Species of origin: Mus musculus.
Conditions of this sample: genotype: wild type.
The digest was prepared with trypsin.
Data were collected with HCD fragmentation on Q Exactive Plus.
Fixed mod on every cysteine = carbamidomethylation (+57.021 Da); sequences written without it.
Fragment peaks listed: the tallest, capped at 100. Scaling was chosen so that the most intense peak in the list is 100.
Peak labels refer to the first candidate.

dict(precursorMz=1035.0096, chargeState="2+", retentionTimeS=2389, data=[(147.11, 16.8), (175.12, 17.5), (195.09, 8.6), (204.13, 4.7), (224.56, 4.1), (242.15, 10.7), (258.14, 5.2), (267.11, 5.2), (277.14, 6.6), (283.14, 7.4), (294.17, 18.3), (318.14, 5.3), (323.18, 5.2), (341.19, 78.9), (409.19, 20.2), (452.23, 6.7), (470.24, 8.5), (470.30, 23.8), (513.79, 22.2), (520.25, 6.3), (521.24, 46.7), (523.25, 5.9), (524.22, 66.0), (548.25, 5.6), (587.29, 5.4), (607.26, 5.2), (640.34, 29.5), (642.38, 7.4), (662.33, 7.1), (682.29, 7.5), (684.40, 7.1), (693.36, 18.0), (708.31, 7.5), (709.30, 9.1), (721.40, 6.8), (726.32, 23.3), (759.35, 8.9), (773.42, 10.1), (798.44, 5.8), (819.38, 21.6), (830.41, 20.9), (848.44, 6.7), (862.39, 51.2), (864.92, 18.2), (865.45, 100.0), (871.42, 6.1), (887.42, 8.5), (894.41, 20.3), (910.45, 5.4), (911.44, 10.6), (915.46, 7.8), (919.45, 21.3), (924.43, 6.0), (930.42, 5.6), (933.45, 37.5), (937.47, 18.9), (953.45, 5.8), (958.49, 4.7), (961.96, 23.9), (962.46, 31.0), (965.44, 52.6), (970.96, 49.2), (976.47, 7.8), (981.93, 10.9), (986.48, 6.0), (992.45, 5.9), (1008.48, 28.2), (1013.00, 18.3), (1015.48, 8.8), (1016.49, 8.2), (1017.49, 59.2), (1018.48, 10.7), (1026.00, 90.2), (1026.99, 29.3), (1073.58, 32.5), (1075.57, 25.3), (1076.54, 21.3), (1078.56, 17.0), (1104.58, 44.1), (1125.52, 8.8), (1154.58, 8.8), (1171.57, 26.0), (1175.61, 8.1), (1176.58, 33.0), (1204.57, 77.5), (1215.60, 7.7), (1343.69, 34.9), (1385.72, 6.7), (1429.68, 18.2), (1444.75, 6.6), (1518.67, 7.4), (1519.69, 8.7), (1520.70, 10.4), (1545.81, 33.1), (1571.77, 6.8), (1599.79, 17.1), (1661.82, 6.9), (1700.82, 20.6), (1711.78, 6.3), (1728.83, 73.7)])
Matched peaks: y1 = 147.11 | y2 = 204.13 | y3 = 341.19 | y4 = 470.24 | y6 = 640.34 | y8 = 865.45 | y11 = 1104.58 | y12 = 1175.61 | y14 = 1343.69 | y15 = 1444.75 | y16 = 1545.81 | b2 = 294.17 | b3 = 409.19 | b4 = 524.22 | b6 = 726.32 | b8 = 894.41 | b9 = 965.44 | b12 = 1204.57 | b14 = 1429.68 | b16 = 1599.79 | b17 = 1728.83 | b17 2+ = 864.92 | b18 2+ = 933.45 | b19 2+ = 961.96 | y3-H2O = 323.18 | y4-H2O = 452.23 | b2-NH3 = 277.14 | b5-H2O = 607.26 | b6-H2O = 708.31 | b10-H2O = 1018.48 | b17-NH3 = 1711.78 | b18-H2O 2+ = 924.43 | b19-NH3 2+ = 953.45 | parent-H2O 2+ = 1026.00 | internal-HG = 195.09 | internal-EH = 267.11 | internal-PQG = 283.14 | internal-PQGLEH = 662.33 | b19 2+ iso1 = 962.46
Assignment: HRDDTTPAAAPAPQGLEHGK
Probability correct: 0.98
Other contenders: n/a
Modified residues: none | Formula: C87H137N29O30 | Monoisotopic mass: 2068.0086 Da | Precursor mass error: -1.9 ppm | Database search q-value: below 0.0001 | From protein: FAD-linked sulfhydryl oxidase ALR (Gfer, P56213) | Residues: 42-61 | Organism: Mus musculus